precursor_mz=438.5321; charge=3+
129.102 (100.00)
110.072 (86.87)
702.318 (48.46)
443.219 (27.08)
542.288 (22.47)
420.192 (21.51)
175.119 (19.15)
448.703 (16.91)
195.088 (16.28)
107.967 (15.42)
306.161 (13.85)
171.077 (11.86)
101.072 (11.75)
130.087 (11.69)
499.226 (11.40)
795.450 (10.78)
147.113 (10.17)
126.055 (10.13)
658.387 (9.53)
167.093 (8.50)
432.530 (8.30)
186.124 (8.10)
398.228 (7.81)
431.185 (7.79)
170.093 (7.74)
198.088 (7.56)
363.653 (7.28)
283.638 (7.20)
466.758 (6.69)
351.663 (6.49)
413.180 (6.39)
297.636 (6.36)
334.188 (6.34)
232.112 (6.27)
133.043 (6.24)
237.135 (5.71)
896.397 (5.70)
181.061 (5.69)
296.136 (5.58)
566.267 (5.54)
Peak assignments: a1 = 101.072, H immonium = 110.072, C(cam) immonium = 133.043, int(GH-CO) = 167.093, y1 = 175.119, int(GH) = 195.088, b2-H2O = 198.088, int(VH) = 237.135, int(TGH) = 296.136, b6-H2O²⁺ = 297.636, y2 = 306.161, y5²⁺ = 351.663, y6²⁺ = 420.192, precursor-H2O³⁺ = 432.530, y3 = 443.219, y7²⁺ = 448.703, y8²⁺ = 499.226, y4 = 542.288, y5 = 702.318, y7 = 896.397
ID: QSTTGHC(+57.02)VHMR (almost certain, 99%)
Modified residues: carbamidomethylation on C7
Elemental formula: C51H84N20O17S2
Calculated mass: 1312.5765 Da
Bonds covered: 8 of 10
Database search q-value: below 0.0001
Specificity: one end was not made by the enzyme

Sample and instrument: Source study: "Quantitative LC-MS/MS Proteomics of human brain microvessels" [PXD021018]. The origin of the sample is Homo sapiens. Sample details: material: brain microvessels; extract: tryptic peptides (FASP). Cleaved with trypsin. Data were collected with HCD fragmentation on Q Exactive HF.